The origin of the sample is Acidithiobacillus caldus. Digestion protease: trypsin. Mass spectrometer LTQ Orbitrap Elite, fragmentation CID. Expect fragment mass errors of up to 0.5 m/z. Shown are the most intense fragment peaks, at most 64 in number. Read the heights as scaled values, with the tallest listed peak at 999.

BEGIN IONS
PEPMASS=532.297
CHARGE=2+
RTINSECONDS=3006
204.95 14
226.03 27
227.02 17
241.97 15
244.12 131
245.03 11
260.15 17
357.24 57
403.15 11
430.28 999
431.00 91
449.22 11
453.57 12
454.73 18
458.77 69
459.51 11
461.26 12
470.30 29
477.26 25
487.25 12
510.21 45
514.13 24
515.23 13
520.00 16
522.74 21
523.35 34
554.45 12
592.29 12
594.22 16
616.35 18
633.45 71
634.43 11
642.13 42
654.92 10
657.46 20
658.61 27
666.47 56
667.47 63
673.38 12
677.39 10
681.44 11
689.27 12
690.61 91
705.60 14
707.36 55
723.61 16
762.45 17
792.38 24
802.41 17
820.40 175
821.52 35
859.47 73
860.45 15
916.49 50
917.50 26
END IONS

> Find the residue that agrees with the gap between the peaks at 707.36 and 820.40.
The gap equals 113.04 and corresponds to leucine or isoleucine (L/I), which has a residue mass of 113.08.

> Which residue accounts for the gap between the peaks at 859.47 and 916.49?
Difference 57.02, in line with glycine (G) (residue mass 57.02).

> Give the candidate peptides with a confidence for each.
{"FGPEYIIPK": "very high"}

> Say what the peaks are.
- 244.12: y2
- 357.24: y3
- 430.28: y7^2+
- 431.00: b4
- 458.77: y8^2+
- 470.30: y4
- 523.35: prec-H2O^2+
- 633.45: y5
- 634.43: y5 13C
- 707.36: b6
- 792.38: a7
- 820.40: b7
- 821.52: b7 13C
- 859.47: y7
- 860.45: y7 13C
- 916.49: y8
- 917.50: b8

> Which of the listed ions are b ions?
b4, b6, b7 and b8.

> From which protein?
Malate dehydrogenase (BAE27_12750, A0A1E7YKA2), residues 381 to 389.

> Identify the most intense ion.
The ion observed at m/z 430.28 is y7^2+. It represents the last 7 residues (PEYIIPK), charge 2+.